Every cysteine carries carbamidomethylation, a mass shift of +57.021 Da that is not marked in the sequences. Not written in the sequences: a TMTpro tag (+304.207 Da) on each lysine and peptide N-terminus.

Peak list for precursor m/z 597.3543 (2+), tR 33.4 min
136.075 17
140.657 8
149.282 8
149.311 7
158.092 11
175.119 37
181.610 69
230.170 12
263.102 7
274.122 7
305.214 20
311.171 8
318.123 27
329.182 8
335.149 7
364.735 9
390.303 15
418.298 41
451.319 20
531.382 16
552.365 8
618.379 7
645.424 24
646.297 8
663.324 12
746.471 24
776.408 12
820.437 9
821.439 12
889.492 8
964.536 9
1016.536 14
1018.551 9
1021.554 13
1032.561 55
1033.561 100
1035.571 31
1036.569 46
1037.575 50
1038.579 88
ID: LLNTLCR - secure
Formula: C45[13C]7H93N13[15N]2O14S | Theoretical neutral mass: 1192.6923 Da | Mass error: +1.5 ppm | Matched intensity: 30% | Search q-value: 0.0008 | From protein: Dual E2 ubiquitin-conjugating enzyme/E3 ubiquitin-protein ligase BIRC6 (BIRC6, Q9NR09) | Organism: Homo sapiens | Precursor neutral mass: 1192.694 Da
Annotation:
158.09 y1-NH3
175.12 y1
305.21 whole tag
311.17 int LNT-H2O
318.12 y2-NH3
329.18 int LNT
335.15 y2
390.30 a1
418.30 b1
531.38 b2
645.42 b3
646.30 y5-NH3
663.32 y5
746.47 b4
776.41 y6

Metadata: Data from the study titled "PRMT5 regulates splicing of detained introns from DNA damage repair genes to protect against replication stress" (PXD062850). The material is from Homo sapiens. Experimental condition: material: Merkel cell carcinoma cells. The digesting enzyme was trypsin. Acquisition details: instrument Orbitrap Eclipse, fragmentation HCD.